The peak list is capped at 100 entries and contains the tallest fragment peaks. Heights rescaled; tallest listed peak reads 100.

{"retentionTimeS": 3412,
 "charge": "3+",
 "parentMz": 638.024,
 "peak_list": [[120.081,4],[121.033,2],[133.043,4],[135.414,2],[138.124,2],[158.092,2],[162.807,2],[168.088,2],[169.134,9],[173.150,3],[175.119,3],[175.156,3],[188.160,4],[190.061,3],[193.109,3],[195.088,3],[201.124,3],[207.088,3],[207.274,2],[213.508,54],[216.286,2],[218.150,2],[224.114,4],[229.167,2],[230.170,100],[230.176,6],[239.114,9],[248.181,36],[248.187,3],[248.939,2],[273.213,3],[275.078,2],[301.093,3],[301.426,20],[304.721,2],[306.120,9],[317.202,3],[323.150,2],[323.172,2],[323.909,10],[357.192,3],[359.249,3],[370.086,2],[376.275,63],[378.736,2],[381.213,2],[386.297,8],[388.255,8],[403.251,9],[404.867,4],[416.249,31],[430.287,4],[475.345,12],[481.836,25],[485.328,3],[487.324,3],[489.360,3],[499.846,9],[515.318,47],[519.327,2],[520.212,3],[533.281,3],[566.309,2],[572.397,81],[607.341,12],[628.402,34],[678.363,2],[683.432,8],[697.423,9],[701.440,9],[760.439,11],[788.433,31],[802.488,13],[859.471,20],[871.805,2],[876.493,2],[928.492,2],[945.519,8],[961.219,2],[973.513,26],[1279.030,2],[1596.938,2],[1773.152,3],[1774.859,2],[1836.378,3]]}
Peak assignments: 133.043 -> imm C(cam) | 230.170 -> tag ion | 239.114 -> int HT | 359.249 -> y_1-17 | 376.275 -> y_1 | 388.255 -> a_1 | 416.249 -> b_1 | 475.345 -> y_2 | 487.324 -> a_2 | 515.318 -> b_2 | 572.397 -> y_3 | 628.402 -> b_3 | 683.432 -> y_4-18 | 701.440 -> y_4 | 760.439 -> a_4 | 788.433 -> b_4 | 802.488 -> y_5 | 859.471 -> b_5 | 945.519 -> a_6 | 973.513 -> b_6
Assignment: (tmt)-WVLC(cam)ANHTEPVK(tmt)
Posterior probability: 0.99
Calculated monoisotopic mass: 1911.0442 Da
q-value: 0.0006
Precursor neutral mass: 1911.050 Da

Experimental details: Biological source: Mus musculus. Experimental condition: run type: fraction series; material: hippocampus; time: 12 months of age; extract: RIPA-insoluble fraction (8 M urea, 2% SDS); tmt mix: wild type and N40K transgenic; fraction: 28. Proteins were cut into peptides with trypsin. Tandem mass spectra were obtained on Q Exactive HF by means of HCD fragmentation.